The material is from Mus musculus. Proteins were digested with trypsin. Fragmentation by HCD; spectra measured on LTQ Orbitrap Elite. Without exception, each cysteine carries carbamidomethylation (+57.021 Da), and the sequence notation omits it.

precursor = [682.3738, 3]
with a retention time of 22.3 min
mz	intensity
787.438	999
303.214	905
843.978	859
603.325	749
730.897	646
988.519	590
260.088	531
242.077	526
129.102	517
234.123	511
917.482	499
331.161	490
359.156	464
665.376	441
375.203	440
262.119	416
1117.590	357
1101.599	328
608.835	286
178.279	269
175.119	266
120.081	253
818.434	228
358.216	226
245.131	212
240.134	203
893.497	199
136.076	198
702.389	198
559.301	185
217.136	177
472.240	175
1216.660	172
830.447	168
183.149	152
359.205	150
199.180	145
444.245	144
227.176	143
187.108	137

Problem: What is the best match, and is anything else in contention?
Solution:
- GSDVIIMLVGNKTDLADKR | firm, 99%

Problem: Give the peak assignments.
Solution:
| m/z | ion |
|---|---|
| 175.119 | y_1 |
| 199.180 | internal II-CO |
| 217.136 | internal IM-CO |
| 227.176 | internal II |
| 242.077 | b_3-H2O |
| 245.131 | internal IM |
| 260.088 | b_3 |
| 303.214 | y_2 |
| 331.161 | a_4 |
| 358.216 | internal IIM |
| 359.156 | b_4 |
| 444.245 | a_5 |
| 472.240 | b_5 |
| 559.301 | y_10++ |
| 608.835 | y_11++ |
| 665.376 | y_12++ |
| 730.897 | y_13++ |
| 787.438 | y_14++ |
| 818.434 | y_7 |
| 843.978 | y_15++ |
| 1117.590 | y_10 |
| 1216.660 | y_11 |

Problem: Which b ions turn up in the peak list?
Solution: b3, b4 and b5.

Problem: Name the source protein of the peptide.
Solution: Ras-related protein Rab-6A (Rab6a, P35279), residues 116 to 134; it is shared, with other genes numbering 1.